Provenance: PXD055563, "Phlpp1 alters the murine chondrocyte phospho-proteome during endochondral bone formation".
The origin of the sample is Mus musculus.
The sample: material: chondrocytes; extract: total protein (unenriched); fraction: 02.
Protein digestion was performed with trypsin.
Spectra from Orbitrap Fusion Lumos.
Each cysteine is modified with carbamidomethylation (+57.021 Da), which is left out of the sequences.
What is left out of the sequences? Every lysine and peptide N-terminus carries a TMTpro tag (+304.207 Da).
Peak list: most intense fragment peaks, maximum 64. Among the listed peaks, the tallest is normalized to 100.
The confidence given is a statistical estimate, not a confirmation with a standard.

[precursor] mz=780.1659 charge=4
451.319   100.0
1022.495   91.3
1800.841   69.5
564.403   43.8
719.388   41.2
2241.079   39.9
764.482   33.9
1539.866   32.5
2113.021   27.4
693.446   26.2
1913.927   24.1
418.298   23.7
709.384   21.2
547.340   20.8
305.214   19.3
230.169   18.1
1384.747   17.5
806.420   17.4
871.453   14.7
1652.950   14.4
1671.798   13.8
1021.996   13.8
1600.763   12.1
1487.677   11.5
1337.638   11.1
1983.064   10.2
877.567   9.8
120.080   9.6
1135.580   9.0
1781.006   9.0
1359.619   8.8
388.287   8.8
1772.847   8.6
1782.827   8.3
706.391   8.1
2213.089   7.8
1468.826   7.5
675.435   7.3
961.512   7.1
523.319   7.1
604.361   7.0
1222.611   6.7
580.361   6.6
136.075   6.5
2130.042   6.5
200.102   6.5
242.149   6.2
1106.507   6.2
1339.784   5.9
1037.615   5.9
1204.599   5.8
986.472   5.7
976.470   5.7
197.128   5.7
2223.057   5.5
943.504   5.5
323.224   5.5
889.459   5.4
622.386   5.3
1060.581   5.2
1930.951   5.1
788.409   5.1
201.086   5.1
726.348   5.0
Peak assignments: y1 (451.319); b7 (1022.495); b14 (1800.841); y2 (564.403); b4 (719.388); b18 (2241.079); y4 (764.482); y11 (1539.866); b17 (2113.021); y3 (693.446); b15 (1913.927); b1 (418.298); b2 (547.340); cleaved tag (305.214); b5 (806.420); y12 (1652.950); b10 (1337.638); y15 (1983.064); y5 (877.567); b8 (1135.580); y13 (1781.006); a14 (1772.847); b14-18 (1782.827); a18 (2213.089); y10 (1468.826); y3-18 (675.435); b3 (604.361); b9 (1222.611); internal QA (200.102); internal QI (242.149); b9-18 (1204.599); b18-18 (2223.057); b6-18 (889.459); b5-18 (788.409); internal AE (201.086)
Suggested sequence: LEGDSTDLSDQIAELQAQIAELK and a sodium ion in place of a proton (+21.982 Da), position not fixed by the fragments [fairly high, 90%]
Source protein: Myosin-9 (Myh9, Q8VDD5); Residues: 1053-1075